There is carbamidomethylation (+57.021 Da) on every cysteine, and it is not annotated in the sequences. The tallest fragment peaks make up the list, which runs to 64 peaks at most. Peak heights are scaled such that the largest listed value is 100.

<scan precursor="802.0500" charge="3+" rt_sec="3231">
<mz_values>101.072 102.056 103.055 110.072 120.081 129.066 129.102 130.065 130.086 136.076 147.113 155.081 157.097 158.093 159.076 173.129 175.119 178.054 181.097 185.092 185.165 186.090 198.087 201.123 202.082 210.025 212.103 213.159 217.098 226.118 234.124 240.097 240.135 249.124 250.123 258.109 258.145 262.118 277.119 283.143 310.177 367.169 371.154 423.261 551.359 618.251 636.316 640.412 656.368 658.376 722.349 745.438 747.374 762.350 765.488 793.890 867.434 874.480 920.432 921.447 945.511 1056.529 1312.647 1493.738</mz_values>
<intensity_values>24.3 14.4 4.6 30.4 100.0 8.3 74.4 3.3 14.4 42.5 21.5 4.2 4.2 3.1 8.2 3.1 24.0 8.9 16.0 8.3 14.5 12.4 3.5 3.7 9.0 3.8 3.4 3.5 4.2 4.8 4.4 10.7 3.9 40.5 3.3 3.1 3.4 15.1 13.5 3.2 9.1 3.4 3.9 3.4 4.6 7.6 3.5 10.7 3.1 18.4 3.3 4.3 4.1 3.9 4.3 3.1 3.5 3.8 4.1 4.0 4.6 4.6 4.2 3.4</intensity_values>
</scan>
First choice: FEQSASNFYQ(deam)QQAEGHKLYK
Reliability: tentative
Also possible: FEQSASNFYQQ(deam)QAEGHKLYK [doubtful]; FEQSASNFYQQQ(deam)AEGHKLYK [doubtful]
Positional isomers that this scan does not fully resolve.
Protein: Bridging integrator 2 (BIN2, Q9UBW5); Residues: 43-62; Observed mass: 2403.128 Da
Peak labels for the first candidate:
- 101.07: imm(Q)
- 102.06: imm(E)
- 110.07: imm(H)
- 120.08: imm(F)
- 129.10: y1-18
- 130.09: y1-17
- 136.08: imm(Y)
- 147.11: y1
- 159.08: internal SA
- 202.08: internal SN
- 234.12: internal NF-28
- 240.10: internal EQ-18
- 249.12: a2
- 258.11: internal EQ
- 262.12: internal NF
- 277.12: b2
- 310.18: y2
- 423.26: y3
- 551.36: y4
- 745.44: y6
- 747.37: y12^2+
- 874.48: y7
- 921.45: y15^2+
- 945.51: y8
- 1493.74: y12

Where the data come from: The sample originates from Homo sapiens. The sample: material: peripheral blood mononuclear cells; treatment: untreated control; extract: cytoplasmic proteins; method: LC-MS/MS, Q Exactive. Enzymatic digestion was performed using trypsin. Fragmentation by HCD.